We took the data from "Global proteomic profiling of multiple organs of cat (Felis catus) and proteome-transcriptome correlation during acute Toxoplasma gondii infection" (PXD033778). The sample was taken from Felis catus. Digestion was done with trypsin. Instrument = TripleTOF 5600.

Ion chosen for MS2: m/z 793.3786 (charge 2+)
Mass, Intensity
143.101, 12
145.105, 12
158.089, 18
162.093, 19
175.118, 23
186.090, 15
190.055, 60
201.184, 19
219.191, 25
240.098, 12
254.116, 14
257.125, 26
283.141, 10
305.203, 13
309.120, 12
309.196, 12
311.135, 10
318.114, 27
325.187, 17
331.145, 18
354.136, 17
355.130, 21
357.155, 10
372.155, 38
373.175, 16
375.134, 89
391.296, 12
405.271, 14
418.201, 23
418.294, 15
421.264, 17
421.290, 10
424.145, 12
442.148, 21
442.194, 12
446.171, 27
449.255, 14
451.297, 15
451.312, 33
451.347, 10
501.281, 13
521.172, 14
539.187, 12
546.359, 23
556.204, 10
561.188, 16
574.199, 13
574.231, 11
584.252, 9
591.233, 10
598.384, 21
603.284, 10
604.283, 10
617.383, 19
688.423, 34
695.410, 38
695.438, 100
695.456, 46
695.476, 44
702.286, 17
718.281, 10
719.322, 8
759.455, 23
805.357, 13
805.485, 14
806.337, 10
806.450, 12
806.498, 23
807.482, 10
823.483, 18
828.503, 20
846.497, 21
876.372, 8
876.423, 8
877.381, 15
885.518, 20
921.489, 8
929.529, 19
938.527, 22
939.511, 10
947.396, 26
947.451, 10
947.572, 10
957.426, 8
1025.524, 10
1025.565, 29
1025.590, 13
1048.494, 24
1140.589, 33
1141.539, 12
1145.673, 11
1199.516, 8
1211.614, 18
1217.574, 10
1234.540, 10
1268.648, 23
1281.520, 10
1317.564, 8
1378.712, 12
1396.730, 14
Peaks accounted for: 451.312 -> y1, 598.384 -> y2, 695.438 -> y3, 823.483 -> y4, 938.527 -> y5, 1025.565 -> y6, 1140.589 -> y7, 1211.614 -> y8, 1268.648 -> y9, 190.055 -> b1, 318.114 -> b2, 375.134 -> b3, 446.171 -> b4, 561.188 -> b5, 805.485 -> y4-H2O, 921.489 -> y5-NH3, 1378.712 -> y10-H2O, 254.116 -> b2-CH4SO, 311.135 -> b3-CH4SO, 257.125 -> internal QGA, 372.155 -> internal QGAD
Candidate peptides: {"[+42.0106]-M[+15.9949]QGADSDQPFK[+304.2054]": "confident"}
Mods: acetylation on the N-terminus, oxidation on M1 and an iTRAQ 8-plex tag on K11
Calculated monoisotopic mass: 1584.7397 Da
Cleavages seen: 10 of 10
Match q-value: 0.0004
Observed mass: 1584.743 Da
Order not shown by the fragments: none